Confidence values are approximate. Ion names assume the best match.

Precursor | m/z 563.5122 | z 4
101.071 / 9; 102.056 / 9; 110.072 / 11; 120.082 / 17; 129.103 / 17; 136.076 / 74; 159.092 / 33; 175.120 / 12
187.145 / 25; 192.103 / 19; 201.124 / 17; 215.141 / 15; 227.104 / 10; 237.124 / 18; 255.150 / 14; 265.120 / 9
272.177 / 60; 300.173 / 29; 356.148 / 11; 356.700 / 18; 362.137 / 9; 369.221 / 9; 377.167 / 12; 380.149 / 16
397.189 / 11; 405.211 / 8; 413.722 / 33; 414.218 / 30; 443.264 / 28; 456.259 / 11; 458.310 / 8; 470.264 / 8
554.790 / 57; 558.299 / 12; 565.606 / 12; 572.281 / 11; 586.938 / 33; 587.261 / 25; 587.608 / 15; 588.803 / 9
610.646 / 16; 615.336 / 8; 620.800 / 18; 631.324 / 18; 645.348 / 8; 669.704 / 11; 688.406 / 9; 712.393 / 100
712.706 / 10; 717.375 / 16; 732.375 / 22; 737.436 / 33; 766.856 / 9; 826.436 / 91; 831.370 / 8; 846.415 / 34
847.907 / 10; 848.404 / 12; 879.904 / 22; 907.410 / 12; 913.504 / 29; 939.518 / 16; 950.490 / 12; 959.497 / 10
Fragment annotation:
y1	175.12
y7	907.41
y9²⁺	572.28
y10²⁺	620.80
y12²⁺	766.86
y13²⁺	831.37
y14²⁺	879.90
y14³⁺	586.94
b2	265.12
b3	380.15
y10-CH4SO²⁺	588.80
y14-CH4SO²⁺	847.91
b3-H2O	362.14
a2	237.12
int(PEE)	356.15
imm(E)	102.06
imm(H)	110.07
imm(F)	120.08
imm(Y)	136.08
y14-CH4SO²⁺ isotope	848.40
Hits:
* YTDLPEEYPHVAEFHTM(ox)R (confidence 99%)
Modifications: oxidation on M17 | Calculated mass: 2250.0052 Da | Error: +6.4 ppm | Backbone bonds with an ion: 9 of 17 | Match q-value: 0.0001 | Protein: Sulfite reductase (NADPH) (DEACI_0668, A0A8S0W6P1) | Taxon: Acididesulfobacillus acetoxydans

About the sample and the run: Source species: Acididesulfobacillus acetoxydans. Protease used: trypsin. Precursors were fragmented using HCD; instrument: Orbitrap Exploris 480.